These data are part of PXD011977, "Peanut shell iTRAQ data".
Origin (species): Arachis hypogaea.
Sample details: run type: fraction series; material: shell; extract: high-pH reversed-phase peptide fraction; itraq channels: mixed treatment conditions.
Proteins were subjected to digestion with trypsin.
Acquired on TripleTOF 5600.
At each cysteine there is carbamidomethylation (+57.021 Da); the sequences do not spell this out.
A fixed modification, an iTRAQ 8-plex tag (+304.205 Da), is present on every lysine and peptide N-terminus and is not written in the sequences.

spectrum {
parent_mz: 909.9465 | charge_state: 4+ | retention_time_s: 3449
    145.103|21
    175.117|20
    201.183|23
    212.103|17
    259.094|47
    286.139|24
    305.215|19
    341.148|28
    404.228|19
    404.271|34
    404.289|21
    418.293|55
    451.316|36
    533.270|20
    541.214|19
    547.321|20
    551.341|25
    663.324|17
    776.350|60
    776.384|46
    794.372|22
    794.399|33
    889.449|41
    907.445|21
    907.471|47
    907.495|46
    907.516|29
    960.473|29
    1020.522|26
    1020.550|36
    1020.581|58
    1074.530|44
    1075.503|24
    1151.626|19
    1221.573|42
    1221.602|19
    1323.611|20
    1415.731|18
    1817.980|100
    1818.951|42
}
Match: LECSLLMNGLVIDPNEEALFNALNEETQR (strong)
Molecular formula: C149[13C]7H254N41[15N]O53S2
Precursor error: -15.1 ppm
Bond coverage: 13 of 28
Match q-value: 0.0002
From protein: UDP-glucose:glycoprotein glucosyltransferase (Ahy_A10g050686, A0A445BA60)
Protein positions: 697-725
Precursor neutral mass: 3635.757 Da
Order taken from the database: E2-S4, N8-L19, N24-E25, T27-Q28
Peak assignments: y1 175.117; PN internal 212.103; EE internal 259.094; cleaved tag 305.215; PNE internal 341.148; y3 404.228; b1 418.293; y4 533.270; y6 776.350; b4-H2O 776.384; b4 794.399; y7 889.449; b5 907.495; y8 960.473; b6 1020.581; y9 1074.530; b7 1151.626; y10 1221.573